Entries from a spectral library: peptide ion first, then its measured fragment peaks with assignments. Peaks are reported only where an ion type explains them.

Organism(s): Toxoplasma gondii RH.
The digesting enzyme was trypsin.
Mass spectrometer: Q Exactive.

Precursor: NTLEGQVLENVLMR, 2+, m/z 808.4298
m/z = 175.119; intensity = 56; ion = y_1+
m/z = 186.088; intensity = 18; ion = int(GQ)
m/z = 187.144; intensity = 15; ion = int(TL-CO)
m/z = 188.103; intensity = 39; ion = a_2+
m/z = 197.129; intensity = 18; ion = int(TL-H2O)
m/z = 198.088; intensity = 36; ion = b_2-H2O+
m/z = 215.140; intensity = 26; ion = int(TL)
m/z = 216.098; intensity = 77; ion = b_2+
m/z = 228.135; intensity = 14; ion = int(QV)
m/z = 243.133; intensity = 24; ion = int(LE)
m/z = 244.093; intensity = 12; ion = int(EN)
m/z = 285.156; intensity = 15; ion = int(GQV)
m/z = 306.161; intensity = 20; ion = y_2+
m/z = 311.172; intensity = 38; ion = b_3-H2O+
m/z = 329.184; intensity = 25; ion = b_3+
m/z = 343.162; intensity = 19; ion = int(ENV)
m/z = 419.247; intensity = 20; ion = y_3+
m/z = 632.359; intensity = 37; ion = y_5+
m/z = 761.398; intensity = 41; ion = y_6+
m/z = 874.484; intensity = 83; ion = y_7+
m/z = 973.554; intensity = 59; ion = y_8+
m/z = 1101.610; intensity = 17; ion = y_9+
m/z = 1158.635; intensity = 100; ion = y_10+
m/z = 1287.673; intensity = 68; ion = y_11+
m/z = 1400.745; intensity = 19; ion = y_12+
Match probability: 99%

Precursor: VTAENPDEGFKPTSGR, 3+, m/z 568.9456
m/z = 120.081; intensity = 9; ion = Imm-F
m/z = 145.098; intensity = 29; ion = int(TA-CO)
m/z = 173.093; intensity = 33; ion = int(TA)
m/z = 173.128; intensity = 55; ion = a_2+
m/z = 175.120; intensity = 18; ion = y_1+
m/z = 183.114; intensity = 35; ion = b_2-H2O+
m/z = 201.088; intensity = 20; ion = int(AE)
m/z = 201.124; intensity = 20; ion = b_2+
m/z = 212.103; intensity = 8; ion = int(NP)
m/z = 213.088; intensity = 8; ion = int(PD)
m/z = 244.095; intensity = 7; ion = int(EN)
m/z = 254.150; intensity = 8; ion = b_3-H2O+
m/z = 342.130; intensity = 8; ion = int(PDE)
m/z = 517.274; intensity = 100; ion = y_5+
m/z = 595.798; intensity = 35; ion = y_11++
m/z = 645.369; intensity = 24; ion = y_6+
m/z = 792.437; intensity = 8; ion = y_7+
m/z = 849.463; intensity = 33; ion = y_8+
m/z = 978.500; intensity = 20; ion = y_9+
m/z = 1093.520; intensity = 8; ion = y_10+
m/z = 1190.576; intensity = 35; ion = y_11+
Match probability: 99%

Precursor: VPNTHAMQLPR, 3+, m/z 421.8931
m/z = 101.071; intensity = 9; ion = Imm-Q
m/z = 104.053; intensity = 17; ion = Imm-M
m/z = 110.071; intensity = 98; ion = Imm-H
m/z = 169.135; intensity = 7; ion = a_2+
m/z = 175.119; intensity = 46; ion = y_1+
m/z = 184.109; intensity = 8; ion = int(PN-CO)
m/z = 197.129; intensity = 7; ion = b_2+
m/z = 209.104; intensity = 14; ion = int(HA)
m/z = 212.103; intensity = 39; ion = int(PN)
m/z = 239.116; intensity = 14; ion = int(TH)
m/z = 255.145; intensity = 39; ion = y_2-NH3+
m/z = 272.173; intensity = 50; ion = y_2+
m/z = 313.151; intensity = 10; ion = int(PNT)
m/z = 385.255; intensity = 29; ion = y_3+
m/z = 388.870; intensity = 16; ion = y_10+++
m/z = 426.734; intensity = 34; ion = y_7++
m/z = 450.213; intensity = 10; ion = int(PNTH)
m/z = 477.252; intensity = 8; ion = y_8++
m/z = 496.289; intensity = 9; ion = y_4-NH3+
m/z = 513.316; intensity = 55; ion = y_4+
m/z = 521.249; intensity = 8; ion = int(PNTHA)
m/z = 525.763; intensity = 15; ion = y_9-NH3++
m/z = 534.273; intensity = 19; ion = y_9++
m/z = 582.804; intensity = 24; ion = y_10++
m/z = 644.355; intensity = 77; ion = y_5+
m/z = 715.393; intensity = 100; ion = y_6+
m/z = 852.459; intensity = 41; ion = y_7+
m/z = 953.497; intensity = 16; ion = y_8+
Match probability: 99%

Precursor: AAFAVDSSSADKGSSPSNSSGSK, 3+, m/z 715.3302
m/z = 191.118; intensity = 54; ion = int(AF-CO)
m/z = 219.113; intensity = 57; ion = int(AF)
m/z = 234.145; intensity = 8; ion = y_2+
m/z = 273.159; intensity = 7; ion = y_3-H2O+
m/z = 274.103; intensity = 7; ion = int(SAD)
m/z = 290.150; intensity = 100; ion = b_3+
m/z = 291.161; intensity = 27; ion = y_3+
m/z = 333.192; intensity = 15; ion = a_4+
m/z = 361.186; intensity = 57; ion = b_4+
m/z = 378.197; intensity = 21; ion = y_4+
m/z = 465.230; intensity = 7; ion = y_5+
m/z = 579.276; intensity = 15; ion = y_6+
m/z = 698.318; intensity = 16; ion = y_15++
m/z = 745.345; intensity = 16; ion = y_8-H2O+
m/z = 763.358; intensity = 72; ion = y_8+
m/z = 785.355; intensity = 29; ion = y_17++
m/z = 842.867; intensity = 33; ion = y_18++
m/z = 850.395; intensity = 27; ion = y_9+
m/z = 892.400; intensity = 43; ion = y_19++
m/z = 927.914; intensity = 22; ion = y_20++
m/z = 928.415; intensity = 35; ion = y_20++ iso1
m/z = 937.418; intensity = 17; ion = y_10+
m/z = 994.448; intensity = 66; ion = y_11+
m/z = 1122.529; intensity = 23; ion = y_12+
m/z = 1237.579; intensity = 14; ion = y_13+
m/z = 1308.594; intensity = 8; ion = y_14+
Match probability: 99%

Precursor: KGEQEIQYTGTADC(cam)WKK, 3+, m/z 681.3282
m/z = 147.113; intensity = 15; ion = y_1+
m/z = 159.076; intensity = 10; ion = int(TG)
m/z = 159.092; intensity = 17; ion = Imm-W
m/z = 237.124; intensity = 10; ion = int(YT-CO)
m/z = 240.099; intensity = 7; ion = int(EQ-H2O)
m/z = 242.151; intensity = 10; ion = int(IQ)
m/z = 247.110; intensity = 14; ion = int(YT-H2O)
m/z = 258.108; intensity = 8; ion = int(EQ)
m/z = 265.119; intensity = 8; ion = int(YT)
m/z = 275.208; intensity = 17; ion = y_2+
m/z = 276.065; intensity = 8; ion = int(DC(cam))
m/z = 297.155; intensity = 6; ion = b_3-H2O+
m/z = 315.129; intensity = 6; ion = int(GEQ)
m/z = 343.179; intensity = 7; ion = b_6++
m/z = 404.194; intensity = 4; ion = y_6++
m/z = 407.209; intensity = 6; ion = b_7++
m/z = 443.228; intensity = 12; ion = b_4+
m/z = 444.172; intensity = 9; ion = int(GEQE)
m/z = 454.718; intensity = 7; ion = y_7++
m/z = 461.292; intensity = 17; ion = y_3+
m/z = 483.228; intensity = 10; ion = y_8++
m/z = 533.754; intensity = 8; ion = y_9++
m/z = 539.265; intensity = 8; ion = b_9++
m/z = 554.259; intensity = 12; ion = b_5-H2O+
m/z = 555.242; intensity = 18; ion = b_5-NH3+
m/z = 572.268; intensity = 76; ion = b_5+
m/z = 621.320; intensity = 36; ion = y_4+
m/z = 657.362; intensity = 18; ion = a_6+
m/z = 667.342; intensity = 16; ion = b_6-H2O+
m/z = 668.331; intensity = 18; ion = b_6-NH3+
m/z = 685.354; intensity = 89; ion = b_6+
m/z = 736.345; intensity = 33; ion = y_5+
m/z = 795.396; intensity = 11; ion = b_7-H2O+
m/z = 807.380; intensity = 37; ion = y_6+
m/z = 813.412; intensity = 100; ion = b_7+
m/z = 908.431; intensity = 26; ion = y_7+
m/z = 959.443; intensity = 9; ion = b_8-NH3+
m/z = 965.453; intensity = 88; ion = y_8+
m/z = 976.478; intensity = 30; ion = b_8+
m/z = 1066.502; intensity = 54; ion = y_9+
m/z = 1211.547; intensity = 8; ion = y_10-H2O+
m/z = 1229.565; intensity = 27; ion = y_10+
Match probability: 99%

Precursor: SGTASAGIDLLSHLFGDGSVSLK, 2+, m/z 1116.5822
m/z = 228.098; intensity = 49; ion = b_3-H2O+
m/z = 246.109; intensity = 35; ion = b_3+
m/z = 260.198; intensity = 26; ion = y_2+
m/z = 299.136; intensity = 34; ion = b_4-H2O+
m/z = 347.229; intensity = 76; ion = y_3+
m/z = 386.167; intensity = 24; ion = b_5-H2O+
m/z = 399.226; intensity = 43; ion = int(GIDL)
m/z = 433.208; intensity = 50; ion = int(LFGD)
m/z = 514.225; intensity = 41; ion = b_7-H2O+
m/z = 590.352; intensity = 80; ion = y_6+
m/z = 627.312; intensity = 23; ion = b_8-H2O+
m/z = 762.403; intensity = 68; ion = y_8+
m/z = 879.480; intensity = 54; ion = y_17++
m/z = 909.471; intensity = 89; ion = y_9+
m/z = 1022.554; intensity = 59; ion = y_10+
m/z = 1159.614; intensity = 55; ion = y_11+
m/z = 1246.644; intensity = 100; ion = y_12+
m/z = 1323.702; intensity = 30; ion = b_14+
m/z = 1359.729; intensity = 43; ion = y_13+
m/z = 1470.768; intensity = 26; ion = b_15+
m/z = 1472.806; intensity = 39; ion = y_14+
m/z = 1587.840; intensity = 59; ion = y_15+
m/z = 1757.957; intensity = 63; ion = y_17+
Match probability: 99%